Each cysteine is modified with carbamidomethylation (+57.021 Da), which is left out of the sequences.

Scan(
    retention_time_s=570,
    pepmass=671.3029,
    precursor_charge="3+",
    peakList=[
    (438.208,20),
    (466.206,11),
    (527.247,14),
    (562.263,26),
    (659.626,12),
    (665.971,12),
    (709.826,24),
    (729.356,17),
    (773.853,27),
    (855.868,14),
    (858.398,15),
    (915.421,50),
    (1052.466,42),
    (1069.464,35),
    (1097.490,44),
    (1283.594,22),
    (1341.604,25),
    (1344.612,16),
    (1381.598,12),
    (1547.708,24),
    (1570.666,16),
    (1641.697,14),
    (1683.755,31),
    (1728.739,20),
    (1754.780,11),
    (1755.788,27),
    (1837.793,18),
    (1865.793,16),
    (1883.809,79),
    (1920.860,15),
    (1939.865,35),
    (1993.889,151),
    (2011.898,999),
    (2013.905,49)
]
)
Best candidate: AADAHGAHGTAHGESAEASHK
Match confidence: almost certain, 99%
Mods: none | Elemental formula: C81H122N30O31 | Precursor error: -1.2 ppm | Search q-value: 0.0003 | Protein: Quinol:cytochrome c oxidoreductase quinone-binding subunit 2 (SAMN05444388_101276, A0A1M6RC66) | Protein positions: 42-62 | Neutral mass: 2010.887 Da
Annotated peaks: 2011.898 is parent, 915.421 is y9, 1097.490 is b12, 1052.466 is y10, 1683.755 is y17, 773.853 is y16²⁺, 562.263 is y11²⁺, 709.826 is y14²⁺, 438.208 is a5, 1728.739 is b19, 1837.793 is a20, 729.356 is y7, 1865.793 is b20, 1570.666 is b17, 858.398 is y8, 1641.697 is b18, 855.868 is b19-H2O²⁺, 466.206 is b5, 1754.780 is y18

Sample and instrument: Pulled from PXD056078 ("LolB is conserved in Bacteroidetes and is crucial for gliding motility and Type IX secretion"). Source species: Flavobacterium johnsoniae. Protein digestion was performed with trypsin. Acquisition instrument: timsTOF Pro.